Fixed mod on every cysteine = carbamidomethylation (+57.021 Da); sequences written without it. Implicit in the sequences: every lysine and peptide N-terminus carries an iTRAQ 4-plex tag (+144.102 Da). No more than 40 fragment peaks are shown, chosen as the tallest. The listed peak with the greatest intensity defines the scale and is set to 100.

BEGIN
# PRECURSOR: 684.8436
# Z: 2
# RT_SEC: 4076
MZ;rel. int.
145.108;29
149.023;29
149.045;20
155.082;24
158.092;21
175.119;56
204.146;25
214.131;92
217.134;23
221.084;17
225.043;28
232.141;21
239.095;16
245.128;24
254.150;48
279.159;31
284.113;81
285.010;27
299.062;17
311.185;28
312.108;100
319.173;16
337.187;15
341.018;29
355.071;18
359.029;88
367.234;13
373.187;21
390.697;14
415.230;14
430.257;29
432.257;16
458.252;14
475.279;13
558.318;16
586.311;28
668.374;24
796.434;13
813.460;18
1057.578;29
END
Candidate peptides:
  S[Phospho]PFQPGVLGSR: very strong
Modifications: phosphorylation on S1
Calculated mass: 1367.6721 Da
Mass error: +0.4 ppm
Share of listed intensity explained: 52%
Bonds covered: 5 of 10
Source protein: Uncharacterized protein KIAA1671 (KIAA1671, Q9BY89)
Stretches of unproven order: P2-F3, Q4-V7, G9-S10
Marked peaks:
| m/z | ion |
|---|---|
| 145.11 | whole tag |
| 155.08 | internal-PG |
| 158.09 | y1-NH3 |
| 175.12 | y1 |
| 245.13 | y2-NH3 |
| 254.15 | internal-PGV |
| 284.11 | a1 |
| 311.19 | b2-H3PO4 |
| 312.11 | b1 |
| 319.17 | y3 |
| 367.23 | internal-PGVL |
| 373.19 | internal-PFQ |
| 415.23 | y4-NH3 |
| 432.26 | y4 |
| 458.25 | b3-H3PO4 |
| 586.31 | b4-H3PO4 |
| 668.37 | y7-NH3 |
| 796.43 | y8-NH3 |
| 813.46 | y8 |
| 1057.58 | y10 |

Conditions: The specimen is from Homo sapiens. Sample details: strain: HCT116; material: cells; extract: IMAC phosphopeptide enrichment; itraq mix: metastatic clone (116, 117) and non-metastatic parent clone (114, 115). The sample was digested using trypsin. Instrument used: LTQ Orbitrap Velos.